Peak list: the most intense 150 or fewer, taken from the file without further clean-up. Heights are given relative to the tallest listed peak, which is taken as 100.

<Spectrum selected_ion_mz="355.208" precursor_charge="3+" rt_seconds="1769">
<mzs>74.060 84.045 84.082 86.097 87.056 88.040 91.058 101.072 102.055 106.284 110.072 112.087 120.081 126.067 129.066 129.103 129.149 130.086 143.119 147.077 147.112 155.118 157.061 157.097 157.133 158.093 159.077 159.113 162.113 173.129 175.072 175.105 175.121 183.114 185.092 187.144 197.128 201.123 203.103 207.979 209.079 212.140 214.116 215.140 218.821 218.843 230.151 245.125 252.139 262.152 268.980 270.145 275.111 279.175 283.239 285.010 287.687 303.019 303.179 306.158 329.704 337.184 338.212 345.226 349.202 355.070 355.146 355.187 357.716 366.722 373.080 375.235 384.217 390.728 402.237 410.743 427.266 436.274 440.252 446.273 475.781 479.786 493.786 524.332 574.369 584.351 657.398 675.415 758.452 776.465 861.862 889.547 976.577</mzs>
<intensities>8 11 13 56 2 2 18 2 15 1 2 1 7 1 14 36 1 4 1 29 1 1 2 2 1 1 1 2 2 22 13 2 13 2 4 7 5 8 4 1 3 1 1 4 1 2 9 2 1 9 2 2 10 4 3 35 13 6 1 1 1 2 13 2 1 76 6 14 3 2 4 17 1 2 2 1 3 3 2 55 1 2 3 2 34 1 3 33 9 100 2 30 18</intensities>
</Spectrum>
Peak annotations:
T immonium	74.060
K-NH3 immonium	84.082
L/I immonium	86.097
R-NH3 immonium	112.087
a2	147.077
b2-H2O	157.061
y1-NH3	158.093
internal SI-CO	173.129
b2	175.072
y1	175.121
internal SI-H2O	183.114
internal TT-H2O	185.092
internal IT-CO	187.144
internal IT-H2O	197.128
internal SI	201.123
internal TT	203.103
internal TK-H2O	212.140
internal IT	215.140
internal TK	230.151
y2-NH3	245.125
y2	262.152
b3-H2O	270.145
y5-NH3^2+	279.175
y5^2+	287.687
y6^2+	338.212
p-H2O^3+	349.202
y3	375.235
internal TTKA	402.237
y8-H2O^2+	436.274
y4	446.273
y9-H2O^2+	479.786
y5	574.369
y6	675.415
y7-H2O	758.452
y7	776.465
y8	889.547
y9	976.577
Top candidate: SSITTKAISR
Confidence in the match: 0.99
PTMs: none
Theoretical neutral mass: 1062.6033 Da
Cleavages seen: 9 of 9
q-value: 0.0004
From protein: T-complex protein 1 subunit gamma (CCT3, P49368)
Residues: 158-167
Species: Homo sapiens
Residues the ladder does not order: none

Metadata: The analysed material came from Homo sapiens. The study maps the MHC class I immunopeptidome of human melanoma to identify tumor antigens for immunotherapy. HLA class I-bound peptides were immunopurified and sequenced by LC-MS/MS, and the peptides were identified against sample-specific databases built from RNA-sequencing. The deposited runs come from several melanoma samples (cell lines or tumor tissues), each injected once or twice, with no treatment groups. Sample conditions: extract: MHC class I immunoprecipitated peptides. The peptides were not produced by a protease digestion step. MS instrument: orbitrap.